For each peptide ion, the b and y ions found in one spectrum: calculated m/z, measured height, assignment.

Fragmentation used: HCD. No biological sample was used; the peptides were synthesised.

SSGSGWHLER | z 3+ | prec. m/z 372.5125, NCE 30
(175.071 190) [b2];
(175.119 430) [y1];
(232.093 10) [b3];
(277.656 650) [y4^2+];
(304.162 240) [y2];
(370.696 130) [y5^2+];
(399.206 260) [y6^2+];
(417.246 660) [y3];
(442.722 290) [y7^2+];
(471.233 280) [y8^2+];
(514.749 140) [y9^2+];
(554.305 1000) [y4];
(740.384 170) [y5];
(797.405 230) [y6];
(884.437 60) [y7]

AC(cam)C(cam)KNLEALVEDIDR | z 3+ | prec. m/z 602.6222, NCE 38
(175.119 670) [y1];
(232.075 180) [b2];
(290.146 120) [y2];
(317.625 20) [b5^2+];
(373.688 10) [y6^2+];
(374.167 40) [b6^2+];
(392.106 70) [b3];
(403.230 620) [y3];
(438.689 90) [b7^2+];
(474.207 60) [b8^2+];
(518.257 480) [y4];
(520.201 50) [b4];
(634.244 170) [b5];
(647.299 1000) [y5];
(746.368 800) [y6];
(859.452 200) [y7];
(876.370 80) [b7];
(930.489 230) [y8];
(947.407 160) [b8];
(1059.532 50) [y9];
(1060.491 50) [b9];
(1172.616 10) [y10];
(1286.659 20) [y11]

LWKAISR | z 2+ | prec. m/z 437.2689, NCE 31
(175.119 80) [y1];
(262.151 40) [y2];
(287.687 120) [y5^2+];
(300.171 140) [b2];
(375.235 110) [y3];
(380.727 190) [y6^2+];
(428.266 60) [b3];
(446.272 630) [y4];
(499.303 20) [b4];
(574.367 1000) [y5];
(760.446 130) [y6]

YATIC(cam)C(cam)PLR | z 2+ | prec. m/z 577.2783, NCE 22
(175.119 60) [y1];
(235.108 530) [b2];
(336.155 340) [b3];
(353.162 90) [y5^2+];
(385.256 140) [y3];
(409.704 60) [y6^2+];
(449.239 100) [b4];
(460.228 700) [y7^2+];
(495.747 90) [y8^2+];
(545.286 260) [y4];
(609.270 40) [b5];
(705.317 1000) [y5];
(769.301 20) [b6];
(818.401 360) [y6];
(919.449 750) [y7];
(979.438 30) [b8];
(990.486 110) [y8]

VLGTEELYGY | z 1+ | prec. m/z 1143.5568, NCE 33
(213.160 350) [b2];
(239.103 100) [y2];
(270.181 150) [b3];
(371.229 200) [b4];
(402.166 300) [y3];
(500.271 260) [b5];
(629.314 1000) [b6];
(742.398 430) [b7];
(905.461 190) [b8];
(962.483 70) [b9]

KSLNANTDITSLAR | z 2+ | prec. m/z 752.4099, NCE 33
(175.119 1000) [y1];
(216.134 159) [b2];
(246.156 146) [y2];
(329.218 220) [b3];
(446.272 159) [y4];
(514.298 73) [b5];
(547.320 207) [y5];
(660.404 439) [y6];
(775.431 281) [y7];
(844.416 85) [b8];
(876.479 329) [y8];
(990.521 598) [y9];
(1061.559 463) [y10];
(1175.601 427) [y11];
(1288.686 195) [y12];
(1375.718 317) [y13]

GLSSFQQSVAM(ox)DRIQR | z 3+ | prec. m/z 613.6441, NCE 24
(171.113 267) [b2];
(258.145 133) [b3];
(453.235 67) [y7^2+];
(546.285 267) [y9^2+];
(610.314 600) [y10^2+];
(674.344 733) [y11^2+];
(747.878 667) [y12^2+];
(791.394 533) [y13^2+];
(834.910 1000) [y14^2+]

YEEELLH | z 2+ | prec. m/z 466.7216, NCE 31
(156.077 1000) [y1];
(269.161 360) [y2];
(293.113 250) [b2];
(382.245 120) [y3];
(422.156 30) [b3];
(511.287 90) [y4];
(640.330 360) [y5];
(769.373 240) [y6]

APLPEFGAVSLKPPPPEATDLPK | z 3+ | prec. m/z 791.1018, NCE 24
(169.097 250) [b2];
(244.166 80) [y2];
(282.181 220) [b3];
(357.250 50) [y3];
(484.258 60) [y9^2+];
(508.277 20) [b5];
(532.785 60) [y10^2+];
(581.311 1000) [y11^2+];
(645.359 40) [y12^2+];
(654.372 70) [b13^2+];
(655.345 30) [b6];
(702.898 20) [b14^2+];
(712.366 20) [b7];
(745.417 30) [y14^2+];
(783.404 40) [b8];
(794.951 30) [y15^2+];
(830.469 20) [y16^2+];
(858.980 60) [y17^2+];
(870.457 20) [y8];
(882.472 60) [b9];
(932.514 70) [y18^2+];
(967.509 60) [y9];
(969.504 30) [b10];
(997.036 40) [y19^2+];
(1008.028 30) [b20^2+];
(1045.562 770) [y20^2+];
(1064.562 150) [y10];
(1082.588 100) [b11];
(1102.104 120) [y21^2+];
(1161.615 330) [y11];
(1210.683 140) [b12];
(1289.710 20) [y12]

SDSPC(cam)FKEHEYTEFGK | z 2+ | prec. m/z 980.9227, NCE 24
(204.134 60) [y2];
(351.203 140) [y3];
(480.245 40) [y4];
(547.182 20) [b5];
(581.293 50) [y5];
(694.250 20) [b6];
(744.356 60) [y6];
(805.825 80) [b13^2+];
(822.345 30) [b7];
(836.377 280) [y13^2+];
(873.399 50) [y7];
(879.359 90) [b14^2+];
(879.893 1000) [y14^2+];
(907.870 40) [b15^2+];
(951.388 50) [b8];
(1010.458 60) [y8];
(1088.447 20) [b9];
(1139.500 80) [y9];
(1217.489 40) [b10];
(1267.595 40) [y10];
(1380.552 40) [b11];
(1414.664 20) [y11];
(1481.600 20) [b12];
(1610.643 50) [b13]

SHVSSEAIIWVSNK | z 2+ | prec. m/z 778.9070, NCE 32
(147.113 50) [y1];
(225.098 1000) [b2];
(261.156 40) [y2];
(324.167 400) [b3];
(348.188 110) [y3];
(411.199 70) [b4];
(447.256 60) [y4];
(498.231 20) [b5];
(627.273 50) [b6];
(633.336 100) [y5];
(698.310 100) [b7];
(735.391 10) [y13^2+];
(746.420 50) [y6];
(811.394 140) [b8];
(859.504 20) [y7];
(924.479 110) [b9];
(930.541 20) [y8];
(1110.558 40) [b10];
(1146.615 30) [y10];
(1209.626 20) [b11];
(1233.647 70) [y11];
(1332.716 60) [y12]

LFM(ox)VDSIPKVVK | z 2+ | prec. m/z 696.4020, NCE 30
(147.113 430) [y1];
(246.181 230) [y2];
(261.160 410) [b2];
(345.250 60) [y3];
(408.195 600) [b3];
(507.264 40) [b4];
(566.326 810) [y10^2+];
(570.397 1000) [y5];
(622.291 270) [b5];
(639.860 500) [y11^2+];
(683.481 170) [y6];
(709.323 60) [b6];
(770.513 460) [y7];
(822.407 40) [b7];
(885.540 980) [y8];
(984.609 920) [y9];
(1131.644 360) [y10];
(1146.623 110) [b10];
(1245.691 40) [b11]